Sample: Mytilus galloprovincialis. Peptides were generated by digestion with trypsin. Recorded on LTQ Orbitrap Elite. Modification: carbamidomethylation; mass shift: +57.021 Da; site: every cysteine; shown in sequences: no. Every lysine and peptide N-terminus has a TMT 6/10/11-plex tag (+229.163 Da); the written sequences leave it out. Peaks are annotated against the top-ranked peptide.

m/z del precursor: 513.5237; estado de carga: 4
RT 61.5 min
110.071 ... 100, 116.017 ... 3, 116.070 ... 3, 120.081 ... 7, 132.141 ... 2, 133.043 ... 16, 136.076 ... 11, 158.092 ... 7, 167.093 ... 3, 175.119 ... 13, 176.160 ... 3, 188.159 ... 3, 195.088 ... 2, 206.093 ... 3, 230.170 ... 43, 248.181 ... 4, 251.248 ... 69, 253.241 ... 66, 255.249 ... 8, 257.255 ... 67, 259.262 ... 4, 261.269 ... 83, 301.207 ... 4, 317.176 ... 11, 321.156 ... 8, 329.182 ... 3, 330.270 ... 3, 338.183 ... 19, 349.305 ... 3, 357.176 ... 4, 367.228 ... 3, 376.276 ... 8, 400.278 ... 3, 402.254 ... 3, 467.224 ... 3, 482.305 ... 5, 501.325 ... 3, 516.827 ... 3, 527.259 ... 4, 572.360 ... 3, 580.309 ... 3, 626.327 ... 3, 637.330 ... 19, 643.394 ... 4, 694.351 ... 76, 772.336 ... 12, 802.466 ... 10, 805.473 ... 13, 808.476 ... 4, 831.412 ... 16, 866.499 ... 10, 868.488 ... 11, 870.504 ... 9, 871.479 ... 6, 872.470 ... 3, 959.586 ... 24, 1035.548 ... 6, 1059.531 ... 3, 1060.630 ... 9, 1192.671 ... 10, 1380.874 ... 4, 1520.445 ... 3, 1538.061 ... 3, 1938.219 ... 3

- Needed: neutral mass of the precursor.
  2050.066 Da, obtained as 4 × (m/z − 1.00728).

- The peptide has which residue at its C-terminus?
  Residue: arginine (R).

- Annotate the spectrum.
  175.119	y1
338.183	y2
467.224	y3
580.309	y4
637.330	y5
694.351	y6
831.412	y7
959.586	b5
1060.630	b6
626.327	b13^3+
158.092	y1-17
321.156	y2-17
357.176	int GGLE
110.071	Imm-H
133.043	Imm-C(cam)
136.076	Imm-Y
230.170	intact tag

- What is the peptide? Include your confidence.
  1) KISGDTCHGGLEYR | 0.99

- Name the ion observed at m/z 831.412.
  m/z 831.412 is assigned as y7, that is, the last 7 residues (HGGLEYR), charge 1+.

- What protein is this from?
  Sortilin-related receptor (MGAL_10B015520, A0A8B6DU92), residues 722 to 735.

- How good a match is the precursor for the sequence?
  The m/z should be 513.5241 in theory, so the error is -0.7 ppm.

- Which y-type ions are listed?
  y1, y2, y3, y4, y5, y6 and y7.